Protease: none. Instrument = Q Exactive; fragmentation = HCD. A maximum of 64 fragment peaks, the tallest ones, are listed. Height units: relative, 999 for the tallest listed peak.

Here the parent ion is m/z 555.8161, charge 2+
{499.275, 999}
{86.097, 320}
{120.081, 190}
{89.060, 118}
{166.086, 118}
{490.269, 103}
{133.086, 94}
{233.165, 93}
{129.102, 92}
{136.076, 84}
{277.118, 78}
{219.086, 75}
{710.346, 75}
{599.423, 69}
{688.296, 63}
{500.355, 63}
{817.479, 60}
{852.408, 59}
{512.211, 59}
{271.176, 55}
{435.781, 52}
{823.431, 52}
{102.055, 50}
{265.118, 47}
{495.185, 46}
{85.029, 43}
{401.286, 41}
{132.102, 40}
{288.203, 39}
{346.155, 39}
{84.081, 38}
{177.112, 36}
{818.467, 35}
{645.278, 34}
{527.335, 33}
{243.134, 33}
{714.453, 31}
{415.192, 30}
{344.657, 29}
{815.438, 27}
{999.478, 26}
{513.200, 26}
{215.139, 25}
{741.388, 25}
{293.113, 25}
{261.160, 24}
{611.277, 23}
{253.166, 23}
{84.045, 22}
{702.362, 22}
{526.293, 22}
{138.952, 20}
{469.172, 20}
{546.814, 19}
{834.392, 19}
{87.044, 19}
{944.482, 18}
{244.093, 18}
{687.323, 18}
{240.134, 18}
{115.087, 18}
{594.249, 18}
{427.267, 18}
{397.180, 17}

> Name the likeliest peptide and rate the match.
1. (pyro)-QERDVVIRL - 0.99

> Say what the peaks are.
84.045 -> a1, 86.097 -> imm. L/I, 102.055 -> imm. E, 132.102 -> y1, 271.176 -> y2-NH3, 288.203 -> y2, 397.180 -> b3, 401.286 -> y3, 427.267 -> y7-NH3++, 435.781 -> y7++, 490.269 -> b8++, 495.185 -> b4-NH3, 500.355 -> y4, 512.211 -> b4, 546.814 -> precursor-H2O++, 594.249 -> b5-NH3, 599.423 -> y5, 611.277 -> b5, 710.346 -> b6, 714.453 -> y6, 823.431 -> b7

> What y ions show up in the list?
y1, y2, y3, y4, y5, y6 and y7.

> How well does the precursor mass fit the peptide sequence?
A theoretical m/z of 555.8169 puts the error at -1.5 ppm.